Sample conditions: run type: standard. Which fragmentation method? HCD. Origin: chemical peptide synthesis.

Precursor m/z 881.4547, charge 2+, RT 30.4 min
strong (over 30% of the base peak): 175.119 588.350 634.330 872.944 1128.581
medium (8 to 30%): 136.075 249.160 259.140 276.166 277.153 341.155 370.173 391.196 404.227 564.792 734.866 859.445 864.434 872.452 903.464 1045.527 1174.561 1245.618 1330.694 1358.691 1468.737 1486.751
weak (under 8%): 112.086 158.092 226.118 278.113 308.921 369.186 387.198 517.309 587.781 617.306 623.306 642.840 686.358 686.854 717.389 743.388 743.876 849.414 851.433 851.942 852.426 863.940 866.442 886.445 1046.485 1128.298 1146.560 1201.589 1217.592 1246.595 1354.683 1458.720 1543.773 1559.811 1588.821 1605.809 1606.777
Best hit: IYNSRPQWEALQTR
P(correct): 0.99
Molecular formula: C78H120N24O23
Calculated mass: 1760.8958 Da
Intensity explained: 83%
Cleavages seen: 11 of 13
Order not fixed by the main ion series: I1-Y2, P6-Q7
Fragment matches: 1128.581 (y9), 872.944 (precursor-NH3++), 634.330 (b5), 175.119 (y1), 588.350 (y5), 1174.561 (b9), 859.445 (b7), 872.452 (precursor-H2O++), 249.160 (a2), 1358.691 (b11), 1245.618 (b10), 277.153 (b2), 903.464 (y7), 1330.694 (a11), 136.075 (immonium Y), 734.866 (b12-H2O++), 259.140 (b2-H2O), 1468.737 (b12-H2O), 1486.751 (b12), 404.227 (y3), 276.166 (y2), 391.196 (b3), 564.792 (y9++), 1045.527 (b8), 158.092 (y1-NH3), 387.198 (y3-NH3), 717.389 (y6), 686.854 (y11++ isotope), 623.306 (b10++), 226.118 (internal PQ), 278.113 (internal YN), 1354.683 (y11-NH3), 686.358 (y11++), 587.781 (b9++), 743.388 (y12++), 112.086 (immonium R-NH3), 517.309 (y4), 617.306 (b5-NH3), 886.445 (y7-NH3), 642.840 (y10++), 743.876 (b12++)